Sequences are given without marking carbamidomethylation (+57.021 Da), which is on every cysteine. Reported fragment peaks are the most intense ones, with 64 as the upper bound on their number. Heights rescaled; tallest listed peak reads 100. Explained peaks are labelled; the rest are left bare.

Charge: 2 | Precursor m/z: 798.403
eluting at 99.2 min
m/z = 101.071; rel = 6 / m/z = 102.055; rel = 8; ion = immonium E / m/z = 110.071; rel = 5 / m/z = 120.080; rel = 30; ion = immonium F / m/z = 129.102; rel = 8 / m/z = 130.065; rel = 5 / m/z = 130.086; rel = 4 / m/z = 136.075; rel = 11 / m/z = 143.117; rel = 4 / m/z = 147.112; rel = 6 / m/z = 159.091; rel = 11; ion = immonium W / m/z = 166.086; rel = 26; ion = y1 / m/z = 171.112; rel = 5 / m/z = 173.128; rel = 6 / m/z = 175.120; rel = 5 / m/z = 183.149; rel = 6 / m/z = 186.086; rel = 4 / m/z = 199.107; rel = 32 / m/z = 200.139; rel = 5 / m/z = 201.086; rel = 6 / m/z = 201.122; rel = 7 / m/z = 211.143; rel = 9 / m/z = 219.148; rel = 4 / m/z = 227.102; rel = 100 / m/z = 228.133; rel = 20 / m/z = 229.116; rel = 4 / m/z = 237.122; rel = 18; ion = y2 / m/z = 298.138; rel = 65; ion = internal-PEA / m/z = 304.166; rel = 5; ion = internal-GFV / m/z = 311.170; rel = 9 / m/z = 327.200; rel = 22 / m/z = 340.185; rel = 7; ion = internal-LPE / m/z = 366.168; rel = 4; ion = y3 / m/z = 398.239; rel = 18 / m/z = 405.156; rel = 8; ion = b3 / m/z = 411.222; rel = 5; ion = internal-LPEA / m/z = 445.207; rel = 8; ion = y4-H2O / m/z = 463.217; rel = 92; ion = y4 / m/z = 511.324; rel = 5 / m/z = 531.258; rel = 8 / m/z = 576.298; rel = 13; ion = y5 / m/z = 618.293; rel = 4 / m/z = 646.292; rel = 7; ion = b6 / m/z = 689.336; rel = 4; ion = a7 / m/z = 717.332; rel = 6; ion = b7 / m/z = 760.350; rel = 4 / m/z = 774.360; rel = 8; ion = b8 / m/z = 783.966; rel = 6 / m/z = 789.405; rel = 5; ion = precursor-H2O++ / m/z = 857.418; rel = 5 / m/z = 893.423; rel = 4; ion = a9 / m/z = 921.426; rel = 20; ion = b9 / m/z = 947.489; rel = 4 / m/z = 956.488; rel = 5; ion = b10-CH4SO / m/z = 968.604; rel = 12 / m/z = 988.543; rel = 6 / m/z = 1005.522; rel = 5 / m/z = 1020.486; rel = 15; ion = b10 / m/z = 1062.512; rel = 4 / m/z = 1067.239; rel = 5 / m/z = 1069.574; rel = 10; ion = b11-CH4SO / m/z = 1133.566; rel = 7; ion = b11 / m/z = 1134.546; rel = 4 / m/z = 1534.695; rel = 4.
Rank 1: WAM(ox)LGAAGFVLPEAF
How sure: favoured, 70%
Alternative assignments: W(ox)AMLGAAGFVLPEAF [outside chance, 25%]
From protein: Chlorophyll a-b binding protein, chloroplastic (AXG93_3036s1330, A0A176WA68)

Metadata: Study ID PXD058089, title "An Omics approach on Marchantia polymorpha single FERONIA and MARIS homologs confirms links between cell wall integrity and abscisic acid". Source organism: Marchantia polymorpha. Conditions of this sample: run type: fraction series; material: thallus with rhizoids; pooled conditions: Tak-1, Tak-2, Mpfer-1, Mpmri-1; extract: strong cation exchange fractionation; fraction: SCX fraction 8. For digestion, trypsin was used. Spectra were recorded on Q Exactive Plus using HCD fragmentation.